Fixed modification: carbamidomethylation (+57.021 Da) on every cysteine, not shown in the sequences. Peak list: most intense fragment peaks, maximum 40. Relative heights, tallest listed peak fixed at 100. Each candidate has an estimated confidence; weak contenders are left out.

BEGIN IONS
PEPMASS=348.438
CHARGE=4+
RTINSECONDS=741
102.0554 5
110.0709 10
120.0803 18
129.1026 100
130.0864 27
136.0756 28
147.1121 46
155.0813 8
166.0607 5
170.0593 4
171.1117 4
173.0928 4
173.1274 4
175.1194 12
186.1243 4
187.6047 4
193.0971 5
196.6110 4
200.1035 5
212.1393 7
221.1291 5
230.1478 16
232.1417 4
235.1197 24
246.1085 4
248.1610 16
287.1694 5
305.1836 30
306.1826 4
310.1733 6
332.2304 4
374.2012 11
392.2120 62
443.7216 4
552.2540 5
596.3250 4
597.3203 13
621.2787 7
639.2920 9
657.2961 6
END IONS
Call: TKPHTFSSISGTK
Match confidence: 0.99
Modifications: none
Calculated mass: 1389.7252 Da
Bond coverage: 6 of 12
Protein's organism: Arabidopsis thaliana
Peak labels: {"Imm-H": 110.0709, "Imm-F": 120.0803, "y1-H2O": 129.1026, "y1-NH3": 130.0864, "y1": 147.1121, "y4-H2O^2+": 187.6047, "y4^2+": 196.6110, "b2-H2O": 212.1393, "b2": 230.1478, "int. PH": 235.1197, "int. SGT": 246.1085, "y2": 248.1610, "y3-H2O": 287.1694, "y3": 305.1836, "b3-NH3": 310.1733, "y4-H2O": 374.2012, "y4": 392.2120, "b8^2+": 443.7216, "int. PHTFSS": 657.2961}

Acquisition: Sample species: Arabidopsis thaliana. The peptides come from proteins digested with trypsin. Measured on Q Exactive Plus.